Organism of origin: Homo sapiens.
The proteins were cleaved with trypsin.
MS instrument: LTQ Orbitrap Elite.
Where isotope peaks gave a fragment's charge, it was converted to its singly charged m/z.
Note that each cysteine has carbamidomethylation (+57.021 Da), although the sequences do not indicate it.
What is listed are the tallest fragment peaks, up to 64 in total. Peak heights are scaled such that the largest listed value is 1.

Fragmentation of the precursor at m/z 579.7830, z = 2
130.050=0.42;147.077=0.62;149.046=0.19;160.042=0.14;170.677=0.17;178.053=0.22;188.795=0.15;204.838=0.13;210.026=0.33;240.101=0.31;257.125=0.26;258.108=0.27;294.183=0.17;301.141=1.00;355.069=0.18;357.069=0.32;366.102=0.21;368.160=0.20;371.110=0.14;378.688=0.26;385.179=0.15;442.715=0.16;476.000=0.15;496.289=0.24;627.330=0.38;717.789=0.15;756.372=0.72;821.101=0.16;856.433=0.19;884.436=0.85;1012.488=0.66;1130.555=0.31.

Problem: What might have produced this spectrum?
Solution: RPLEMEQQQ (confident)

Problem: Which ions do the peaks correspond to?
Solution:
y1 147.077
b4 496.289
b5 627.330
b6 756.372
b6 2+ 378.688
b7 884.436
b7 2+ 442.715
b8 1012.488
y1-NH3 130.050
y2-H2O 257.125
y2-NH3 258.108
a7 856.433

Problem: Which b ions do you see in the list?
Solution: b4, b5, b6, b7 and b8.

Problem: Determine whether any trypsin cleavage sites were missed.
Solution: Zero.